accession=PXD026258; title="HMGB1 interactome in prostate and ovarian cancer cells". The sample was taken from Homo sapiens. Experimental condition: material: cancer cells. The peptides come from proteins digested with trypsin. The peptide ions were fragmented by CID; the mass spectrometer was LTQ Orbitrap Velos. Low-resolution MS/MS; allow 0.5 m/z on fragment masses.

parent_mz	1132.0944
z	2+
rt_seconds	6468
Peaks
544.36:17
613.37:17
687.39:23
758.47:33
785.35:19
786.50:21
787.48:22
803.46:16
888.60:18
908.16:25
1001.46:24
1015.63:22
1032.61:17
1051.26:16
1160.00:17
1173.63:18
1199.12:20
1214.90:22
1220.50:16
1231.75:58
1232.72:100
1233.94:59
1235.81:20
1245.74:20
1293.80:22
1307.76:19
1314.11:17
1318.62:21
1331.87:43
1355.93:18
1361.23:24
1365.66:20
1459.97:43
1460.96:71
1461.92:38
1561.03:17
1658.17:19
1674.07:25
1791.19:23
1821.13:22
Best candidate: SQVQFNVEVLCQ[+0.9840]ELTANIVK, speculative; else SQVQFNVEVLCQELTANIVK as its M+1 isotope, speculative; else SQVQFN[+0.9840]VEVLCQELTANIVK, speculative
Precursor neutral mass: 2262.174 Da
Assignments for the leading candidate: 1232.72 [y11], 1460.96 [y13], 1331.87 [y12], 1461.92 [y13 13C], 758.47 [y7], 1674.07 [y15], 687.39 [b6-17], 1214.90 [y11-18], 1821.13 [y16], 786.50 [b7-17], 544.36 [y5], 803.46 [b7]